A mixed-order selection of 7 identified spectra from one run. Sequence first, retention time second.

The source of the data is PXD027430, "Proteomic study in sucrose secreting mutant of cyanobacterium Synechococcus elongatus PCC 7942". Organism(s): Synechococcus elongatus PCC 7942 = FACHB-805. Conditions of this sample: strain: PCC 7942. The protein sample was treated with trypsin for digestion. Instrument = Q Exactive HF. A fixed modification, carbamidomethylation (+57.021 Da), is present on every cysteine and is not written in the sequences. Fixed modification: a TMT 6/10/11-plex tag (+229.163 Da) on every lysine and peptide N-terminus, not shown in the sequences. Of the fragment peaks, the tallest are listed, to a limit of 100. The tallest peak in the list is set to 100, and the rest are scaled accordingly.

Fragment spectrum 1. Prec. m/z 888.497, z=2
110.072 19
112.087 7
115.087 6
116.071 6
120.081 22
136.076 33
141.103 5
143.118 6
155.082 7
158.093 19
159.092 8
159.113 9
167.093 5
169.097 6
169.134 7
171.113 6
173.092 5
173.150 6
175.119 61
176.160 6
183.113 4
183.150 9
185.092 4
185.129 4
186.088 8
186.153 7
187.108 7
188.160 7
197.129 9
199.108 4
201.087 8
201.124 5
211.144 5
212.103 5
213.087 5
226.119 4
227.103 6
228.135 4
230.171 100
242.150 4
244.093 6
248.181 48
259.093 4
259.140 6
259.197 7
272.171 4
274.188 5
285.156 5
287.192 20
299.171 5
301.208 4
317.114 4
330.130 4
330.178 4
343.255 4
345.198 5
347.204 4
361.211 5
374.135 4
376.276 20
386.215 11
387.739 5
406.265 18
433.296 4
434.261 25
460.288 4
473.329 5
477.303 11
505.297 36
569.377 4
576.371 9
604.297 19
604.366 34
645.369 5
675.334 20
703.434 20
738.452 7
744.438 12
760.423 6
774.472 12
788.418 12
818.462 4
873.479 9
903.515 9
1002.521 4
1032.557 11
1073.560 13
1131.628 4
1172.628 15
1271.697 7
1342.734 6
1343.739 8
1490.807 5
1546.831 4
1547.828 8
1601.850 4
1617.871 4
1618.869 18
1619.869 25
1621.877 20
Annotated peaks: 112.087 imm(R-NH3) | 120.081 imm(F) | 158.093 y1-NH3 | 175.119 y1 | 230.171 whole tag | 259.140 y2-NH3 | 259.197 a1 | 285.156 VGQ internal | 287.192 b1 | 299.171 GQL internal | 330.130 AEE internal | 330.178 y3-NH3 | 347.204 y3 | 406.265 a2 | 434.261 b2 | 460.288 y4 | 477.303 a3 | 505.297 b3 | 576.371 a4 | 604.366 b4 | 645.369 y6 | 703.434 b5 | 744.438 y7 | 774.472 b6 | 873.479 y8 | 903.515 b7 | 1002.521 y9 | 1032.557 b8 | 1073.560 y10 | 1131.628 b9 | 1172.628 y11 | 1271.697 y12 | 1342.734 y13 | 1343.739 y13 M+1
Sequence: GFAVVAEEVGQLATR
Confidence: near certain, 99%
Elution time: 83.0 minutes

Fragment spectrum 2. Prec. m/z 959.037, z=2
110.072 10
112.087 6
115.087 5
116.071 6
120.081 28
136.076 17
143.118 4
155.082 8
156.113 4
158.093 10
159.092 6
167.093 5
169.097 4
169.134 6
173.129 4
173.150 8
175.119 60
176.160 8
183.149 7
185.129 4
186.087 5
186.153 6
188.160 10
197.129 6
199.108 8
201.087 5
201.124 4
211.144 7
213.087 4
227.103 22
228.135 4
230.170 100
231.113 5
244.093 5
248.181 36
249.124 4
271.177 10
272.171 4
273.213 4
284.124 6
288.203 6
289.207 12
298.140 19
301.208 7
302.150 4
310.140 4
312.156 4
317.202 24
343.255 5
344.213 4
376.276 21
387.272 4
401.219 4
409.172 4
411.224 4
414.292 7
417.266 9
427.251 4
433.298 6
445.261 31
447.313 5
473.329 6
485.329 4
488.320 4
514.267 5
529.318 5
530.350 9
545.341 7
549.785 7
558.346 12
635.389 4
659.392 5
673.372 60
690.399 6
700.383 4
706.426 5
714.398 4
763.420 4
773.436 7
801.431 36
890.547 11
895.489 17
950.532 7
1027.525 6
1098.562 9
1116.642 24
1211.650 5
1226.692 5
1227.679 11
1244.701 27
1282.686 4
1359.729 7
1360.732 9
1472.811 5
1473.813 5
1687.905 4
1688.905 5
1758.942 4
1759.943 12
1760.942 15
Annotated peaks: 112.087 imm(R-NH3) | 120.081 imm(F) | 158.093 y1-NH3 | 173.129 TV-CO internal | 175.119 y1 | 185.129 AL internal | 199.108 PE-CO internal | 201.087 EA internal | 201.124 TV internal | 227.103 PE internal | 230.170 whole tag | 231.113 FT-H2O internal | 244.093 DQ internal | 249.124 FT internal | 271.177 y2-NH3 | 288.203 y2 | 289.207 a1 | 298.140 PEA internal | 317.202 b1 | 387.272 y3 | 411.224 PEAL internal | 417.266 a2 | 427.251 b2-H2O | 445.261 b2 | 488.320 y4 | 530.350 a3 | 558.346 b3 | 635.389 y5 | 673.372 b4 | 706.426 y6 | 773.436 a5 | 801.431 b5 | 890.547 y8 | 950.532 parent-NH3++ | 1027.525 b7 | 1098.562 b8 | 1116.642 y10 | 1211.650 b9 | 1226.692 y11-H2O | 1227.679 y11-NH3 | 1244.701 y11 | 1282.686 b10 | 1359.729 y12 | 1360.732 y12 M+1 | 1472.811 y13 | 1473.813 y13 M+1
Sequence: SQLDQPEALAFTVLR
Confidence: near certain, 99%
Elution time: 80.9 minutes

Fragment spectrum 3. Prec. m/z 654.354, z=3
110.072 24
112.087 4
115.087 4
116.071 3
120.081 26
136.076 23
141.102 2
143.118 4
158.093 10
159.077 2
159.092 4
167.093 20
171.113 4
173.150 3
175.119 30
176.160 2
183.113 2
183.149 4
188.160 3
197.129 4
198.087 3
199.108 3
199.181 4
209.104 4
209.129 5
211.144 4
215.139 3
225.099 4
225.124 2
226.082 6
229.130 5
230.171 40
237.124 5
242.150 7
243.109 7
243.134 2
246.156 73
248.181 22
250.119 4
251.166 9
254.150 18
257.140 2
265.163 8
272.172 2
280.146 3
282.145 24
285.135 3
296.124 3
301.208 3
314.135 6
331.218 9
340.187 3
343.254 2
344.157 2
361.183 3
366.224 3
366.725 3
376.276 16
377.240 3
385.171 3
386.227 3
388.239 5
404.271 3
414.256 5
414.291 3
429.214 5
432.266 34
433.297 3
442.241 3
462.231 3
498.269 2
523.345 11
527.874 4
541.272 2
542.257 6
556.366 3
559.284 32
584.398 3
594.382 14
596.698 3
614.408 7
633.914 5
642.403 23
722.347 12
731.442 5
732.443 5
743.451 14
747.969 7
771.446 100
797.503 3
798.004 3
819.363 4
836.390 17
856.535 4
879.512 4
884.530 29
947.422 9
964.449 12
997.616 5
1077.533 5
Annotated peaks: 112.087 imm(R-NH3) | 136.076 imm(Y) | 158.093 y1-NH3 | 171.113 TP-CO internal | 175.119 y1 | 183.149 PL-CO internal | 199.108 TP internal | 211.144 PL internal | 215.139 LE-CO internal | 225.124 LE-H2O internal | 229.130 y2-NH3 | 230.171 whole tag | 242.150 IQ internal | 243.109 QN internal | 243.134 LE internal | 246.156 y2 | 280.146 y5++ | 296.124 PTD-H2O internal | 314.135 PTD internal | 331.218 b1 | 340.187 PLE internal | 344.157 y3-NH3 | 361.183 y3 | 385.171 PTDA internal | 404.271 a2 | 414.256 b2-H2O | 432.266 b2 | 462.231 y4 | 541.272 y5-H2O | 542.257 y5-NH3 | 559.284 y5 | 614.408 a4 | 642.403 b4 | 722.347 y6 | 743.451 a5 | 771.446 b5 | 819.363 y7-NH3 | 836.390 y7 | 856.535 a6 | 884.530 b6 | 947.422 y8-NH3 | 964.449 y8 | 997.616 b7 | 1077.533 y9
Sequence: TTPLEIIQNYPTDAR
Confidence: near certain, 99%
Elution time: 70.1 minutes

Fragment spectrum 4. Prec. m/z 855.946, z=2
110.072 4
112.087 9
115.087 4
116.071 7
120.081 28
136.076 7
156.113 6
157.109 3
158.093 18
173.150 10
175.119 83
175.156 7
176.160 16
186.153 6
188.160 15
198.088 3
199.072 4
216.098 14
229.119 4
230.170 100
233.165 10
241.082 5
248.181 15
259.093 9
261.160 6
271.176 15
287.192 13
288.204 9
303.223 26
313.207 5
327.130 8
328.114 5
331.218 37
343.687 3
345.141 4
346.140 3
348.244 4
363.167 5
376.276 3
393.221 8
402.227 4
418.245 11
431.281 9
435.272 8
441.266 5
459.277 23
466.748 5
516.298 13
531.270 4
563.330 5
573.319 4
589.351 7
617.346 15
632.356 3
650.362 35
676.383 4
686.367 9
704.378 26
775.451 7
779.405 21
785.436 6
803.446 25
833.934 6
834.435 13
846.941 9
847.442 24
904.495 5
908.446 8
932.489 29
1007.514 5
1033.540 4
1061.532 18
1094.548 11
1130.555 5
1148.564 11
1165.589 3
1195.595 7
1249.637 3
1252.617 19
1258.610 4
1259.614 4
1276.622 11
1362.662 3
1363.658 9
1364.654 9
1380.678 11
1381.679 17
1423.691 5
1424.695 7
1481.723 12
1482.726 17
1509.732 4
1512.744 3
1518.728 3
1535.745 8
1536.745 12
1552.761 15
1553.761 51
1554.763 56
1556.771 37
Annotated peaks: 112.087 imm(R-NH3) | 120.081 imm(F) | 157.109 y1-H2O | 158.093 y1-NH3 | 175.119 y1 | 198.088 SQ-H2O internal | 216.098 SQ internal | 229.119 VE internal | 230.170 whole tag | 233.165 FL-CO internal | 241.082 EE-H2O internal | 259.093 EE internal | 261.160 FL internal | 271.176 y2-NH3 | 288.204 y2 | 303.223 a1 | 327.130 ESQ-H2O internal | 331.218 b1 | 345.141 ESQ internal | 363.167 SQF internal | 418.245 y3-NH3 | 431.281 a2 | 435.272 y3 | 441.266 b2-H2O | 459.277 b2 | 516.298 b3 | 563.330 y4 | 589.351 a4 | 617.346 b4 | 632.356 y5-H2O | 650.362 y5 | 676.383 a5 | 686.367 b5-H2O | 704.378 b5 | 775.451 a6 | 779.405 y6 | 785.436 b6-H2O | 803.446 b6 | 846.941 parent-H2O++ | 847.442 parent-NH3++ | 904.495 a7 | 908.446 y7 | 932.489 b7 | 1007.514 y8 | 1033.540 a8 | 1061.532 b8 | 1094.548 y9 | 1130.555 b9-H2O | 1148.564 b9 | 1195.595 y10 | 1252.617 y11 | 1258.610 b10-H2O | 1259.614 b10-H2O M+1 | 1276.622 b10 | 1362.662 y12-H2O | 1363.658 y12-NH3 | 1364.654 y12-NH3 M+1 | 1380.678 y12 | 1381.679 y12 M+1 | 1423.691 b11 | 1424.695 b11 M+1
Sequence: TQGTSVEESQFLR
Confidence: near certain, 99%
Elution time: 42.1 minutes

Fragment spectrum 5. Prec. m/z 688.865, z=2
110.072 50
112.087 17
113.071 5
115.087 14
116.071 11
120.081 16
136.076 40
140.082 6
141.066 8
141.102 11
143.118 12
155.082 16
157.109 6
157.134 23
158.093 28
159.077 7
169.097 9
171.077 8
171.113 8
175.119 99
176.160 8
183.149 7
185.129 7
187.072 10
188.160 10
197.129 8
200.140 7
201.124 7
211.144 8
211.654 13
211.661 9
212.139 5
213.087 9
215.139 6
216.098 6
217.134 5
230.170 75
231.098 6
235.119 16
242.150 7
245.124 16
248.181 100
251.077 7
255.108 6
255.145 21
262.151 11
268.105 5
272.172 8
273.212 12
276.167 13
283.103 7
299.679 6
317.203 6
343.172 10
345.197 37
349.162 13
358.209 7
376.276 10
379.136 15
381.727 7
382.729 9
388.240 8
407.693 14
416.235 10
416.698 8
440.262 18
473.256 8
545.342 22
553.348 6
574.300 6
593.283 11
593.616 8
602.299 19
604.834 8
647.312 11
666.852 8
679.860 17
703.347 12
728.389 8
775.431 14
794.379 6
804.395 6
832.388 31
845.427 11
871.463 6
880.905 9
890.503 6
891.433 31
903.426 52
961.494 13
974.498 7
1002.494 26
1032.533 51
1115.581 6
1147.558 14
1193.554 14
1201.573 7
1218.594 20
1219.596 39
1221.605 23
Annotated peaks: 112.087 imm(R-NH3) | 157.109 y1-H2O | 158.093 y1-NH3 | 175.119 y1 | 230.170 whole tag | 245.124 y2-NH3 | 262.151 y2 | 317.203 a1 | 345.197 b1 | 358.209 y3-NH3 | 388.240 a2 | 416.235 b2 | 473.256 b3 | 545.342 y5 | 574.300 a4 | 602.299 b4 | 679.860 parent-H2O++ | 703.347 b5 | 775.431 y7 | 804.395 a6 | 832.388 b6 | 903.426 b7 | 961.494 y9 | 974.498 a8 | 1002.494 b8 | 1032.533 y10 | 1115.581 b9
Sequence: DAGETEAVISR
Confidence: near certain, 99%
Elution time: 30.7 minutes

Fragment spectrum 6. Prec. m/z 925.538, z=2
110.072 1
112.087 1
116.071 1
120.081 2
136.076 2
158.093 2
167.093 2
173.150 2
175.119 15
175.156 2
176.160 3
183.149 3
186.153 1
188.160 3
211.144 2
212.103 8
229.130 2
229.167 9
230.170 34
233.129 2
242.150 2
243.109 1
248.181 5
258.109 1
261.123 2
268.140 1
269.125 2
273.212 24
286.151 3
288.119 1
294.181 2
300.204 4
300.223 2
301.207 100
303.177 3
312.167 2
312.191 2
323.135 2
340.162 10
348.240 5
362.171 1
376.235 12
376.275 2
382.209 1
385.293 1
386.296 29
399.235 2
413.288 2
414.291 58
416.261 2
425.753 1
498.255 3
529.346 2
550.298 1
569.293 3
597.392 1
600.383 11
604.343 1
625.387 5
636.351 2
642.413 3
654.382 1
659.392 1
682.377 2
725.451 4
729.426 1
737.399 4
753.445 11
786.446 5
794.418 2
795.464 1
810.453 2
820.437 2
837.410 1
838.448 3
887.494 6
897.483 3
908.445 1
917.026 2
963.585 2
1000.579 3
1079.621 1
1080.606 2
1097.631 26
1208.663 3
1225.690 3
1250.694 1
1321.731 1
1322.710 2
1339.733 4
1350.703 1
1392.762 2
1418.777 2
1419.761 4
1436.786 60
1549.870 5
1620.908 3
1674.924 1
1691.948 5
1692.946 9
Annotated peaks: 112.087 imm(R-NH3) | 158.093 y1-NH3 | 175.119 y1 | 183.149 IP-CO internal | 211.144 IP internal | 212.103 PN internal | 230.170 whole tag | 242.150 LQ internal | 243.109 NQ internal | 258.109 GEA internal | 273.212 a1 | 286.151 y2-NH3 | 288.119 TGE internal | 294.181 PLT-H2O internal | 301.207 b1 | 303.177 y2 | 312.191 PLT internal | 340.162 PNQ internal | 386.296 a2 | 399.235 y3-NH3 | 414.291 b2 | 416.261 y3 | 498.255 PLTGE internal | 529.346 y4 | 550.298 PNQPL internal | 569.293 PLTGEA internal | 597.392 a4 | 600.383 y5 | 604.343 y11-H2O++ | 625.387 b4 | 725.451 a5 | 729.426 y6 | 753.445 b5 | 786.446 y7 | 887.494 y8 | 917.026 parent-NH3++ | 963.585 b7 | 1000.579 y9 | 1079.621 y10-H2O | 1080.606 y10-NH3 | 1097.631 y10 | 1208.663 y11-NH3 | 1225.690 y11 | 1250.694 b10 | 1321.731 b11 | 1322.710 y12-NH3 | 1339.733 y12 | 1418.777 y13-H2O | 1419.761 y13-NH3 | 1436.786 y13 | 1549.870 y14
Sequence: AIPNQPLTGEALLQR
Confidence: near certain, 99%
Elution time: 61.4 minutes

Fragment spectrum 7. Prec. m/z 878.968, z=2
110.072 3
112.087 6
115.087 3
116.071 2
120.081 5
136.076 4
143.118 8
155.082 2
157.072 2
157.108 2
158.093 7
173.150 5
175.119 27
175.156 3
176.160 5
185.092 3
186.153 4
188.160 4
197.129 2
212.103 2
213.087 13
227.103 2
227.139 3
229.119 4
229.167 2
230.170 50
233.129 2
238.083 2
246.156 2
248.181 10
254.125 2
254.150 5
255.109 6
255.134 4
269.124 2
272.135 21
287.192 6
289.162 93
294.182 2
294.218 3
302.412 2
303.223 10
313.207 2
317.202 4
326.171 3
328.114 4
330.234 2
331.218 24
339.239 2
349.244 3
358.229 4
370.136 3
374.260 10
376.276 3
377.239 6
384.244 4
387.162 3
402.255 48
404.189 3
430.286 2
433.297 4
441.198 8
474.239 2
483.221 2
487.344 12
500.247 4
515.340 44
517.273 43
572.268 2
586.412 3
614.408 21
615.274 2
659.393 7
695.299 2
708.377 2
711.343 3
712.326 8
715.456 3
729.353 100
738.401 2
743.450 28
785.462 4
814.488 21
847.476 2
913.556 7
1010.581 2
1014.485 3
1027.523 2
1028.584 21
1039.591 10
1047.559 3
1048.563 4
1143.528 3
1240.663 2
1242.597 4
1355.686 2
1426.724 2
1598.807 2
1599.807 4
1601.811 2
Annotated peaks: 112.087 imm(R-NH3) | 157.108 y1-H2O | 158.093 y1-NH3 | 175.119 y1 | 185.092 DP-CO internal | 213.087 DP internal | 229.119 VE internal | 230.170 whole tag | 272.135 y2-NH3 | 289.162 y2 | 303.223 a1 | 326.171 PDL internal | 328.114 DPD internal | 331.218 b1 | 374.260 a2 | 384.244 b2-H2O | 387.162 y3-NH3 | 402.255 b2 | 404.189 y3 | 441.198 DPDL internal | 487.344 a3 | 500.247 y4-NH3 | 515.340 b3 | 517.273 y4 | 572.268 y10++ | 586.412 a4 | 614.408 b4 | 615.274 y5-NH3 | 711.343 y6-H2O | 712.326 y6-NH3 | 715.456 a5 | 729.353 y6 | 743.450 b5 | 814.488 b6 | 913.556 b7 | 1010.581 b8-H2O | 1014.485 y9 | 1028.584 b8 | 1143.528 y10 | 1240.663 b10 | 1242.597 y11 | 1355.686 y12 | 1426.724 y13
Sequence: TAIVEAVDPDLDNR
Confidence: near certain, 99%
Elution time: 61.3 minutes